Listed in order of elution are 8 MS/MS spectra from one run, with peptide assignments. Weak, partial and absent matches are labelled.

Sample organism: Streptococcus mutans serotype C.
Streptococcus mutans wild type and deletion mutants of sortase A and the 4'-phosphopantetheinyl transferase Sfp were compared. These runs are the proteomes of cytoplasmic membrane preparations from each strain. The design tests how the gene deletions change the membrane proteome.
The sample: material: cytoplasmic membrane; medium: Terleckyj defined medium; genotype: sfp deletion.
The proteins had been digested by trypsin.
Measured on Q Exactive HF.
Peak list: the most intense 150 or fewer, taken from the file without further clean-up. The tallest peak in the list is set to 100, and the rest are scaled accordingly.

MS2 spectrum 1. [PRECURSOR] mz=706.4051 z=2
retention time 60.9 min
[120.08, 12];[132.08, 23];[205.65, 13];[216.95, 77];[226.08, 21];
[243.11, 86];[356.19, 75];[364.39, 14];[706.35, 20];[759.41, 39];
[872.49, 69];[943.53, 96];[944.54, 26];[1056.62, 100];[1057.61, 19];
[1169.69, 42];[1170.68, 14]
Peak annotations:
m/z 759.41: y6
m/z 872.49: y7 +I
m/z 943.53: y8 +A
m/z 1056.62: y9 +L
m/z 1169.69: y10 +L
m/z 243.11: b2 +NQ
m/z 356.19: b3 +L
m/z 226.08: b2-17
m/z 944.54: y8 13C
m/z 1057.61: y9 13C
Leading candidate: NQLLAINQQLTR
Match probability: 90%
Other candidates: none

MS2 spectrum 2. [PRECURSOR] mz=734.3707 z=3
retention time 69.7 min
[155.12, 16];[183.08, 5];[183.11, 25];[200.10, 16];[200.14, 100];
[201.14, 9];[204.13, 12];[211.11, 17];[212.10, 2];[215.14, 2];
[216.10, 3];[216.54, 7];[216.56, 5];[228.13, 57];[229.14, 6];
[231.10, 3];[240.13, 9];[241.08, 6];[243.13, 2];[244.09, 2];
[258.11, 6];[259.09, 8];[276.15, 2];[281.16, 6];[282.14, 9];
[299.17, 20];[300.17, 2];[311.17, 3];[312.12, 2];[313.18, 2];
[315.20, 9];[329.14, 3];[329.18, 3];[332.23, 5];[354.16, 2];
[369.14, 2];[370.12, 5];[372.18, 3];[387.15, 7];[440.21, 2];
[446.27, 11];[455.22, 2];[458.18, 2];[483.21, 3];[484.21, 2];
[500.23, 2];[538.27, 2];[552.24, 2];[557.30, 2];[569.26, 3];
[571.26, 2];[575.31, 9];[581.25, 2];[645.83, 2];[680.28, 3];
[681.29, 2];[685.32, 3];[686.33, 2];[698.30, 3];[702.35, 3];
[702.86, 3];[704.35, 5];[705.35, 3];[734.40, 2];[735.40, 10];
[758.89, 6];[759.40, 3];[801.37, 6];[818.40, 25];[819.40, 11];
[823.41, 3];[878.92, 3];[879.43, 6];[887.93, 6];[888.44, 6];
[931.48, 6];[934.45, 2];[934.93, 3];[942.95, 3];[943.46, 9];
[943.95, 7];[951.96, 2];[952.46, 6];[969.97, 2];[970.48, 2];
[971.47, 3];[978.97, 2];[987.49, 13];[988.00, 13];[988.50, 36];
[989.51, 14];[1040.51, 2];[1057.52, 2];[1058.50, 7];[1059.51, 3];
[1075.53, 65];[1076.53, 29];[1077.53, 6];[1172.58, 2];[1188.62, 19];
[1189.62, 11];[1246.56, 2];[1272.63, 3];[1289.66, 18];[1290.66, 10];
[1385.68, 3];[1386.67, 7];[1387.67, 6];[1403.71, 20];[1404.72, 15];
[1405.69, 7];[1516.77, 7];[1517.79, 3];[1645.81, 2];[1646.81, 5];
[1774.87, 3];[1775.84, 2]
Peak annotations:
m/z 204.13: y2 +GK
m/z 332.23: y3 +K
m/z 446.27: y4 +N
m/z 575.31: y5 +E
m/z 704.35: y6 +E
m/z 818.40: y7 +N
m/z 931.48: y8 +I
m/z 988.50: y9 +G
m/z 1075.53: y10 +S
m/z 538.27: y10^2
m/z 1188.62: y11 +L
m/z 1289.66: y12 +T
m/z 1403.71: y13 +N
m/z 702.35: y13^2
m/z 1516.77: y14 +L
m/z 758.89: y14^2
m/z 1645.81: y15 +E
m/z 823.41: y15^2
m/z 1774.87: y16 +E
m/z 887.93: y16^2
m/z 951.96: y17^2 +Q
m/z 987.49: y18^2 +A
m/z 228.13: b2 +NL
m/z 299.17: b3 +A
m/z 685.32: b6 +QEE
m/z 315.20: y3-17
m/z 557.30: y5-18
m/z 801.37: y7-17
m/z 971.47: y9-17
m/z 1057.52: y10-18
m/z 1058.50: y10-17
m/z 1272.63: y12-17
m/z 1385.68: y13-18
m/z 1386.67: y13-17
m/z 878.92: y16-18^2
m/z 879.43: y16-17^2
m/z 942.95: y17-18^2
m/z 943.46: y17-17^2
m/z 978.97: y18-17^2
m/z 211.11: b2-17
m/z 281.16: b3-18
m/z 282.14: b3-17
m/z 200.14: a2
m/z 215.14: internal TL
m/z 216.10: internal NT
m/z 231.10: internal EE-28
m/z 241.08: internal EE-18
m/z 243.13: internal EL
m/z 244.09: internal NE
m/z 258.11: internal QE
m/z 259.09: internal EE
m/z 311.17: internal LNT-18
m/z 329.14: internal AQE
m/z 329.18: internal LNT
m/z 369.14: internal QEE-18
m/z 387.15: internal QEE
m/z 458.18: internal AQEE
m/z 500.23: internal QEEL
m/z 201.14: a2 13C
m/z 229.14: b2 13C
m/z 300.17: b3 13C
m/z 702.86: y13^2 13C
m/z 705.35: y6 13C
m/z 759.40: y14^2 13C
m/z 819.40: y7 13C
m/z 888.44: y16^2 13C
m/z 943.95: y17-17^2 13C
m/z 988.00: y18^2 13C
m/z 989.51: y9 13C
m/z 1059.51: y10-17 13C
m/z 1076.53: y10 13C
m/z 1077.53: y10 13C2
m/z 1189.62: y11 13C
m/z 1290.66: y12 13C
m/z 1387.67: y13-17 13C
m/z 1404.72: y13 13C
Leading candidate: NLAQEELNTLSGINEENKGK
Match probability: 99%
Other candidates: none

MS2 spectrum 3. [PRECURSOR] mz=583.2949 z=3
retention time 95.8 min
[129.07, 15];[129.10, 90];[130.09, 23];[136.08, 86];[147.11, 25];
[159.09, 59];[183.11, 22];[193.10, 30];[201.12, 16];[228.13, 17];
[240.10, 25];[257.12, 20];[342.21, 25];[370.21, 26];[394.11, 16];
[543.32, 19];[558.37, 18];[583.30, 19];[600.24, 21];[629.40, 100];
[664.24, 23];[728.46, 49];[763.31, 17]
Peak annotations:
m/z 147.11: y1 +K
m/z 558.37: y5
m/z 629.40: y6 +A
m/z 728.46: y7 +V
m/z 394.11: b3 +M[Oxidation]MD
m/z 664.24: b7
m/z 763.31: b8 +V
m/z 129.10: y1-18
m/z 130.09: y1-17
m/z 600.24: b7-64
m/z 228.13: internal AGV
m/z 257.12: internal AAN
m/z 370.21: internal QVAA
Leading candidate: M[Oxidation]MDAAAGVEQVAANIIK
Match probability: 60%
Other candidates: MM[Oxidation]DAAAGVEQVAANIIK [30%]
The site of the modification is ambiguous.

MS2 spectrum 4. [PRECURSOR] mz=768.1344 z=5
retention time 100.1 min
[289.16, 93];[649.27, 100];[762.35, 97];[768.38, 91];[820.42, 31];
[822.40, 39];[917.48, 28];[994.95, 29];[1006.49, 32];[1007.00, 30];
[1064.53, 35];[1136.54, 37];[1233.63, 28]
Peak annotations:
m/z 289.16: y2 +NR
m/z 649.27: y5 +NMD
m/z 762.35: y6 +I
m/z 822.40: b8
m/z 1064.53: b10 +LE
m/z 917.48: b9-18
Leading candidate: AANDHLSILEAWSYNDTPYLHDDGDNM[Oxidation]INMDNR
Match probability: 60%
Other candidates: other [40%]

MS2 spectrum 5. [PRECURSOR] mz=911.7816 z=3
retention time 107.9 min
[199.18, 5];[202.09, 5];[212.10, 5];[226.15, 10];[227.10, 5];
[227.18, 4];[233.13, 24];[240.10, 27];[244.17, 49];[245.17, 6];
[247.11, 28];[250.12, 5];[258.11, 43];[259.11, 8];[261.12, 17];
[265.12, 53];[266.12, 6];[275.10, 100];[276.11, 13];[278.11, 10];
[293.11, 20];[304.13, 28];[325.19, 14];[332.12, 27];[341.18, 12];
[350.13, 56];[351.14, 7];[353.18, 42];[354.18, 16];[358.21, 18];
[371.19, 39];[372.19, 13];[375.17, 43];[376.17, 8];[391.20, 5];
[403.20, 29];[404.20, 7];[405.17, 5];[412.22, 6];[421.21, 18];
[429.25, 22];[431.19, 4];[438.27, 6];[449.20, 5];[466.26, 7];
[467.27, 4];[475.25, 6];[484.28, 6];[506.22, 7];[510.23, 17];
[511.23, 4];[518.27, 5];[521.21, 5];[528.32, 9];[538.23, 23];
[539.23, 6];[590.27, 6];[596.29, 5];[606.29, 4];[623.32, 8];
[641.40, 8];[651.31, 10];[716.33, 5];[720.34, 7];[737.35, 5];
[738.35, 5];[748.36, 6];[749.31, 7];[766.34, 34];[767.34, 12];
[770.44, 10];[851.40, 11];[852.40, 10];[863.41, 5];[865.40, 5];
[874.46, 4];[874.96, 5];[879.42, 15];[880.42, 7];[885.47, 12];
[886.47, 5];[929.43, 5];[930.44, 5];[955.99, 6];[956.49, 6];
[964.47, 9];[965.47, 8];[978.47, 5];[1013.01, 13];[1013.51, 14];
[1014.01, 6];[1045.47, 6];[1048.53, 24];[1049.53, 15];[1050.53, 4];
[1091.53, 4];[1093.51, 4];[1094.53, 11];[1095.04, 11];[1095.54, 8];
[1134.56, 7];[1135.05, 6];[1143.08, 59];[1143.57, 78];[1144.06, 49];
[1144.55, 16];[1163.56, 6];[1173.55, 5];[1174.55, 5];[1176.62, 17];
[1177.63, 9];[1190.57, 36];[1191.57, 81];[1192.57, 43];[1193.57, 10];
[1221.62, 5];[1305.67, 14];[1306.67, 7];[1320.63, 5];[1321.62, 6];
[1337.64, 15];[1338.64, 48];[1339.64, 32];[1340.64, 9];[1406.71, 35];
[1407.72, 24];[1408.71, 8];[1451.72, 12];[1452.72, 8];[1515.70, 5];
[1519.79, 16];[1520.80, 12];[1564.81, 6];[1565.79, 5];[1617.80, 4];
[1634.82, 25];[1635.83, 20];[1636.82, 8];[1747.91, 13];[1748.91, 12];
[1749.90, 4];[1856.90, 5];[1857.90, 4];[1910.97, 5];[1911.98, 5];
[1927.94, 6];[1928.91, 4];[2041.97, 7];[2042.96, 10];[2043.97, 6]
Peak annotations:
m/z 244.17: y2 +PK
m/z 358.21: y3 +N
m/z 429.25: y4 +A
m/z 528.32: y5 +V
m/z 641.40: y6 +L
m/z 770.44: y7 +E
m/z 885.47: y8 +D
m/z 1048.53: y9 +Y
m/z 1176.62: y10 +K
m/z 1305.67: y11 +E
m/z 1406.71: y12 +T
m/z 1519.79: y13 +I
m/z 1634.82: y14 +D
m/z 1747.91: y15 +L
m/z 874.46: y15^2
m/z 1910.97: y16 +Y
m/z 955.99: y16^2
m/z 1013.01: y17^2 +N
m/z 1143.08: y19^2 +PY
m/z 293.11: b2 +EY
m/z 350.13: b3 +G
m/z 449.20: b4 +V
m/z 226.15: y2-18
m/z 341.18: y3-17
m/z 412.22: y4-17
m/z 1617.80: y14-17
m/z 1134.56: y19-17^2
m/z 275.10: b2-18
m/z 332.12: b3-18
m/z 431.19: b4-18
m/z 265.12: a2
m/z 421.21: a4
m/z 212.10: internal NP
m/z 233.13: internal PY-28
m/z 250.12: internal YN-28
m/z 261.12: internal PY
m/z 278.11: internal YN
m/z 375.17: internal PYN
m/z 391.20: internal NYL
m/z 506.22: internal NYLD
m/z 538.23: internal PYNY
m/z 651.31: internal PYNYL
m/z 766.34: internal PYNYLD
m/z 245.17: y2 13C
m/z 266.12: a2 13C
m/z 276.11: b2-18 13C
m/z 351.14: b3 13C
m/z 376.17: internal PYN 13C
m/z 539.23: internal PYNY 13C
m/z 767.34: internal PYNYLD 13C
m/z 874.96: y15^2 13C
m/z 886.47: y8 13C
m/z 956.49: y16^2 13C
m/z 1013.51: y17^2 13C
m/z 1014.01: y17^2 13C2
m/z 1049.53: y9 13C
m/z 1050.53: y9 13C2
m/z 1143.57: y19^2 13C
m/z 1144.06: y19^2 13C2
m/z 1177.63: y10 13C
m/z 1306.67: y11 13C
m/z 1407.72: y12 13C
m/z 1408.71: y12 13C2
m/z 1520.80: y13 13C
m/z 1635.83: y14 13C
m/z 1636.82: y14 13C2
m/z 1748.91: y15 13C
m/z 1911.98: y16 13C
Leading candidate: EYGVPYNYLDITEKYDELVANPK
Match probability: 99%
Other candidates: none
Further peaks fit a co-eluting peptide: EQLIFPEINFDNVDK, 2+, precursor 910.96. Ions: b2 258.11, b3 371.19, y4 475.25, b4 484.28, y6 737.35, y8 964.47, y9 1093.51, y10 1190.57, y11 1337.64

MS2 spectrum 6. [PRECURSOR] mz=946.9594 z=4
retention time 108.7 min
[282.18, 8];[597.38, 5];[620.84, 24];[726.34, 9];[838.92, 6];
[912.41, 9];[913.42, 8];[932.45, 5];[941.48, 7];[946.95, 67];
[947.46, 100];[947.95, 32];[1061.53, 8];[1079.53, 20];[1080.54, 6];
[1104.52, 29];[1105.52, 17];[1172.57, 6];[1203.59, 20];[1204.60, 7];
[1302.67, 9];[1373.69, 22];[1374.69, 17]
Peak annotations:
m/z 597.38: y5
m/z 941.48: y8 +NDD
m/z 1104.52: y9 +Y
m/z 1203.59: y10 +V
m/z 1302.67: y11 +V
m/z 1373.69: y12 +A
m/z 932.45: b8
m/z 1079.53: b9 +F
m/z 1061.53: b9-18
m/z 946.95: parent^4
m/z 1080.54: b9 13C
m/z 1105.52: y9 13C
m/z 1204.60: y10 13C
m/z 1374.69: y12 13C
Leading candidate: ELDKPTFTFPTIC[Carbamidomethyl]SNC[Carbamidomethyl]SAGTAIAVVYNDDHSLLK
Match probability: 60%
Other candidates: other [40%]

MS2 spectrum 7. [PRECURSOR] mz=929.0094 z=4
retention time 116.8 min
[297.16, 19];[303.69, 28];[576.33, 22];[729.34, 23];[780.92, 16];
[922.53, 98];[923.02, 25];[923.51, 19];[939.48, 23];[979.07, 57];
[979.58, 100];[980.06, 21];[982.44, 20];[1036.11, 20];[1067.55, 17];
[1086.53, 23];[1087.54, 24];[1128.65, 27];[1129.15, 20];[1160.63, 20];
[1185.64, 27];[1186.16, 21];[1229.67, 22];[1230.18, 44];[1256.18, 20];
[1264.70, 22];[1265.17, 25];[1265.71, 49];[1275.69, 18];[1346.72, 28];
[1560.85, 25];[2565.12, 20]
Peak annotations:
m/z 576.33: y6
m/z 1275.69: y12
m/z 1346.72: y13 +A
m/z 1560.85: y15 +TI
m/z 922.53: y18^2 +GLI
m/z 979.07: y19^2 +L
m/z 1264.70: y25^2
m/z 729.34: b8
m/z 939.48: b10 +PI
m/z 1185.64: b12 +FV
m/z 1256.18: y25-17^2
m/z 297.16: b4-18
m/z 979.58: y19^2 13C
Leading candidate: AATAQGQTPIFVASDGQLLGLITIADKVKNDSAATVK
Match probability: 60%
Other candidates: other [40%]

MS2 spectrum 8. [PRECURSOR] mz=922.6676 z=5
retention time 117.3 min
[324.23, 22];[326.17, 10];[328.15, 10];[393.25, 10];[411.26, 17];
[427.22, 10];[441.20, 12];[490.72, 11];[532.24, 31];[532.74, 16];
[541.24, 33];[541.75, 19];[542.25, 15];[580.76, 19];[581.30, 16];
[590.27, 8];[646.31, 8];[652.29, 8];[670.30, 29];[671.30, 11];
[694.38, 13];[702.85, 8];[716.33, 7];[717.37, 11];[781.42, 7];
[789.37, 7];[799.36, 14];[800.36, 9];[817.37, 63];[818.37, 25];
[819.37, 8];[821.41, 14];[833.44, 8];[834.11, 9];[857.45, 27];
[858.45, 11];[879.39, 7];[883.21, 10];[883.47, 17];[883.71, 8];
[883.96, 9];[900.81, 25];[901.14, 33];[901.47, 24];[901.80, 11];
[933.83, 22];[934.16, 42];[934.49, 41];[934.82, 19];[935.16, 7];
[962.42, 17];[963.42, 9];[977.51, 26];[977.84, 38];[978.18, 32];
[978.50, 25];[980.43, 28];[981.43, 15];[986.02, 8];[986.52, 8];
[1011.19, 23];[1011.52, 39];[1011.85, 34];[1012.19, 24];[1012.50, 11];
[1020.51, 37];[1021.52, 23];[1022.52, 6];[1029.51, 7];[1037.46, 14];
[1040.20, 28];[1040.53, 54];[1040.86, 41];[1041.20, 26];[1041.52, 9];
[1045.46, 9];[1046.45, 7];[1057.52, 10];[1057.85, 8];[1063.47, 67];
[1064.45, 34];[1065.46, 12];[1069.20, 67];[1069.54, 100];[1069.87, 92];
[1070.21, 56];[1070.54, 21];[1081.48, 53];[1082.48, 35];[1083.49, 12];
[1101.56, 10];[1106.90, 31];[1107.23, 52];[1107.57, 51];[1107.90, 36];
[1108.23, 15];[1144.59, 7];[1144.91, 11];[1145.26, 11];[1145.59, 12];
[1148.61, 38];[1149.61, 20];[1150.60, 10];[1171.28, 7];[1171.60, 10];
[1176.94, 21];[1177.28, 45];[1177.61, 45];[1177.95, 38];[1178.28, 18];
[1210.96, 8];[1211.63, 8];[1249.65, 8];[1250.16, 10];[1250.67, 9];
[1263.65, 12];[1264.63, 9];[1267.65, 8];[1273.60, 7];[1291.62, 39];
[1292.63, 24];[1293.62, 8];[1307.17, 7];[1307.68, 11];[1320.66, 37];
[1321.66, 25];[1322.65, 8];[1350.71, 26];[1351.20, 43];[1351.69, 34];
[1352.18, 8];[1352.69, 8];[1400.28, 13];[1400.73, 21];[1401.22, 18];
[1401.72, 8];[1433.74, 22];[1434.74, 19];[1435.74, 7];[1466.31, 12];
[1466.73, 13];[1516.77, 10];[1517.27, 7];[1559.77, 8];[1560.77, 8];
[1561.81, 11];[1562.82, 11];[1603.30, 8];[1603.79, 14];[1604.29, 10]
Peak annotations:
m/z 581.30: y5
m/z 694.38: y6 +L
m/z 857.45: y7 +Y
m/z 1020.51: y8 +Y
m/z 1148.61: y9 +K
m/z 1263.65: y10 +D
m/z 1320.66: y11 +G
m/z 1433.74: y12 +L
m/z 717.37: y12^2
m/z 1561.81: y13 +K
m/z 781.42: y13^2
m/z 986.02: y17^2
m/z 1249.65: y21^2
m/z 833.44: y21^3
m/z 1307.17: y22^2 +D
m/z 1350.71: y23^2 +S
m/z 900.81: y23^3
m/z 933.83: y24^3 +V
m/z 977.51: y25^3 +M
m/z 1011.19: y26^3 +T
m/z 1559.77: y27^2 +S
m/z 1040.20: y27^3
m/z 1603.30: y28^2 +S
m/z 1069.20: y28^3
m/z 1106.90: y29^3 +L
m/z 1144.59: y30^3 +L
m/z 1176.94: y31^3 +P
m/z 328.15: b3 +TPE
m/z 427.22: b4 +V
m/z 670.30: b6 +DQ
m/z 817.37: b7 +F
m/z 980.43: b8 +Y
m/z 1081.48: b9 +T
m/z 1291.62: b11 +PL
m/z 652.29: b6-18
m/z 799.36: b7-18
m/z 800.36: b7-17
m/z 962.42: b8-18
m/z 1063.47: b9-18
m/z 1064.45: b9-17
m/z 1273.60: b11-18
m/z 1560.77: b14-18
m/z 324.23: internal PLL
m/z 326.17: internal PEV
m/z 411.26: internal PLLS
m/z 441.20: internal PEVD
m/z 716.33: internal PEVDQF
m/z 671.30: b6 13C
m/z 818.37: b7 13C
m/z 819.37: b7 13C2
m/z 858.45: y7 13C
m/z 901.14: y23^3 13C
m/z 901.47: y23^3 13C2
m/z 901.80: y23^3 13C3
m/z 934.16: y24^3 13C
m/z 934.49: y24^3 13C2
m/z 934.82: y24^3 13C3
m/z 963.42: b8-18 13C
m/z 977.84: y25^3 13C
m/z 978.18: y25^3 13C2
m/z 981.43: b8 13C
m/z 986.52: y17^2 13C
m/z 1011.52: y26^3 13C
m/z 1011.85: y26^3 13C2
m/z 1012.19: y26^3 13C3
m/z 1021.52: y8 13C
m/z 1022.52: y8 13C2
m/z 1040.53: y27^3 13C
m/z 1040.86: y27^3 13C2
m/z 1041.20: y27^3 13C3
m/z 1065.46: b9-17 13C
m/z 1069.54: y28^3 13C
m/z 1069.87: y28^3 13C2
m/z 1070.21: y28^3 13C3
m/z 1082.48: b9 13C
m/z 1083.49: b9 13C2
m/z 1107.23: y29^3 13C
m/z 1107.57: y29^3 13C2
m/z 1107.90: y29^3 13C3
m/z 1144.91: y30^3 13C
m/z 1145.26: y30^3 13C2
m/z 1145.59: y30^3 13C3
m/z 1149.61: y9 13C
m/z 1150.60: y9 13C2
m/z 1177.28: y31^3 13C
m/z 1177.61: y31^3 13C2
m/z 1177.95: y31^3 13C3
m/z 1250.16: y21^2 13C
m/z 1250.67: y21^2 13C2
m/z 1292.63: b11 13C
m/z 1293.62: b11 13C2
m/z 1307.68: y22^2 13C
m/z 1321.66: y11 13C
m/z 1322.65: y11 13C2
m/z 1351.20: y23^2 13C
m/z 1351.69: y23^2 13C2
m/z 1434.74: y12 13C
m/z 1435.74: y12 13C2
m/z 1562.82: y13 13C
m/z 1603.79: y28^2 13C
m/z 1604.29: y28^2 13C2
Leading candidate: TPEVDQFYTPLLSSTMVSDELERPNVVKLGDKYYLFTASR
Match probability: 95%
Other candidates: PTEVDQFYTPLLSSTMVSDELERPNVVKLGDKYYLFTASR [5%]
Two adjacent residues could be the other way round.